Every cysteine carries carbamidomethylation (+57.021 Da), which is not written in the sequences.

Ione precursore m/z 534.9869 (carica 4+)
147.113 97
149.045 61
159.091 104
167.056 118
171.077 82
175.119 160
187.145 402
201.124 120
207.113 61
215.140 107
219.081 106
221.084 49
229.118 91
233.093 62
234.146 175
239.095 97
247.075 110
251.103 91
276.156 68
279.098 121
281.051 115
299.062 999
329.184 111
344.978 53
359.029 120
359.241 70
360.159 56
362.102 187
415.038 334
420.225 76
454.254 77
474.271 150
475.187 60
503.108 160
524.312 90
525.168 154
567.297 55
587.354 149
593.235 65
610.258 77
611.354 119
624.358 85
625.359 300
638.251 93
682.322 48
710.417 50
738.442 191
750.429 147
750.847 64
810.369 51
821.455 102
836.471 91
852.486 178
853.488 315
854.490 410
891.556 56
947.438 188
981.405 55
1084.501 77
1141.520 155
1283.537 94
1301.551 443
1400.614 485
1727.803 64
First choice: YDMDLVVCGHHQDFWSK
How sure: firm, 99%
PTMs: only the fixed ones | Calculated monoisotopic mass: 2135.9193 Da | Error: -0.4 ppm | Matched intensity: 31% | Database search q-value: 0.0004 | Neutral mass: 2135.918 Da
Annotated peaks:
- 1400.614: y11
- 1301.551: y10
- 947.438: y7
- 362.102: internal DMD
- 234.146: y2
- 1141.520: y9
- 525.168: b4
- 279.098: b2
- 159.091: immonium W
- 147.113: y1
- 1283.537: y10-18
- 638.251: b5
- 251.103: a2
- 1084.501: y8
- 610.258: a5
- 420.225: y3
- 1727.803: y14
- 475.187: internal DMDL
- 360.159: internal MDL
- 567.297: y4
- 682.322: y5

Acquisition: This sample is of Enterobacter cloacae origin. Sample details: strain: ATCC 23355; material: cell lysate; extract: streptavidin enrichment of click-labelled proteins. For digestion, trypsin was used. MS instrument: Q Exactive Plus. Peaks come from MaxQuant's processed lists, in which most multiply charged fragments are given as 1+.